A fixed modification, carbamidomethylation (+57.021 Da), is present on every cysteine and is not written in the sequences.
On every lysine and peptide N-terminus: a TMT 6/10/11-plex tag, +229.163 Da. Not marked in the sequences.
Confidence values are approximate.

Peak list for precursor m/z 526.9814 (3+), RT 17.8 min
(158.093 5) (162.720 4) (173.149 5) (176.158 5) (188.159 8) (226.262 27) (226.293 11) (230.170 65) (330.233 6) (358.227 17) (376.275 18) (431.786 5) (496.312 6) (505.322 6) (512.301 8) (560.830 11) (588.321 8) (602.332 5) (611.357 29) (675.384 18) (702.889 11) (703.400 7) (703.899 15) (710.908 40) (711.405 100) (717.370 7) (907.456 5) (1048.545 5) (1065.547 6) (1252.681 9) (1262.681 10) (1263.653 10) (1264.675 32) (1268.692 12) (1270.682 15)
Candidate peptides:
1. QTEEKEK - 0.99
PTMs: only the fixed ones
Elemental formula: C60[13C]12H122N13[15N]3O22
Calculated monoisotopic mass: 1577.9233 Da
Backbone bonds with an ion: 6 of 6
Source protein: Nucleolar RNA helicase 2 (DDX21, Q9NR30)
Residues: 26-32
Taxon: Homo sapiens
Identified fragments:
m/z 230.170: whole tag
m/z 330.233: a1
m/z 358.227: b1
m/z 376.275: y1
m/z 431.786: y3(2+)
m/z 496.312: y4(2+)
m/z 505.322: y2
m/z 560.830: y5(2+)
m/z 588.321: b3
m/z 602.332: b6(2+)
m/z 611.357: y6(2+)
m/z 717.370: b4

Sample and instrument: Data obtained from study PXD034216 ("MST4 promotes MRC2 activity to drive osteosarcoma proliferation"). In terms of species, the sample is from Homo sapiens. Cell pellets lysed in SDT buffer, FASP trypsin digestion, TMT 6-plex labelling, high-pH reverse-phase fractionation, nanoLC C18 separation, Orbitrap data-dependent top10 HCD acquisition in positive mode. Recorded for this sample: strain: SaOS-2; material: osteosarcoma cells; tmt mix: MST4 overexpression and empty vector control, three replicates each. Enzyme used for proteolysis: trypsin. Spectra were acquired by HCD fragmentation; the instrument was Orbitrap Fusion.